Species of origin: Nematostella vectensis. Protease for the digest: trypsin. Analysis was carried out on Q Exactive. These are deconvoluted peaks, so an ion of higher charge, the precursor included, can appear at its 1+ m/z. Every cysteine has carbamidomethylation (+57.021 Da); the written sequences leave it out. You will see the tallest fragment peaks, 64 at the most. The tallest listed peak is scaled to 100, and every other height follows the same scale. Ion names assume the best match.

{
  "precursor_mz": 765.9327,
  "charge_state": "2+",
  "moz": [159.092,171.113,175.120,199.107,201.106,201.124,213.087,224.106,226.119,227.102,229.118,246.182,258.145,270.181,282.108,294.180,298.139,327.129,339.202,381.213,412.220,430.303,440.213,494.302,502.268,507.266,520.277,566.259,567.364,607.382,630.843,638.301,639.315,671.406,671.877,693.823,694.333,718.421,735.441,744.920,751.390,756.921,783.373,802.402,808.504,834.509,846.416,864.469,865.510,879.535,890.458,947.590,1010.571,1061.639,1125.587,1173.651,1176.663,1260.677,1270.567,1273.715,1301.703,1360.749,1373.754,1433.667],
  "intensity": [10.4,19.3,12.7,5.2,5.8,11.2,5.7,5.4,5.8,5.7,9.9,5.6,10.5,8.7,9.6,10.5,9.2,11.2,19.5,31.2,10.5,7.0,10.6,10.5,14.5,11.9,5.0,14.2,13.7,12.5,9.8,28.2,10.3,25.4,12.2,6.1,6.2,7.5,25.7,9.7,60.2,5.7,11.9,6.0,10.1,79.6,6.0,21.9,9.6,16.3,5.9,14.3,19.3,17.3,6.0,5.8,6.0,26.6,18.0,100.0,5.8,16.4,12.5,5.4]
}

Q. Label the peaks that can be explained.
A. b2 at 171.113; int. LS at 201.124; int. PD at 213.087; b3 at 258.145; y2 at 294.180; int. PDN at 327.129; y3 at 381.213; int. PDNI at 440.213; y4 at 494.302; b6-H2O at 566.259; y5 at 607.382; y12-H2O(2+) at 671.877; y6-NH3 at 718.421; y6 at 735.441; precursor-H2O(2+) at 756.921; y7 at 834.509; y8 at 947.590; y9 at 1061.639; y10 at 1176.663; y11 at 1273.715; y12 at 1360.749

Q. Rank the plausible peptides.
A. IGSPDNIVQLLSFK
P(correct): 99%

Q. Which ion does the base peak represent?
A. The ion y11 accounts for m/z 1273.715: the last 11 residues (PDNIVQLLSFK), charge 1+.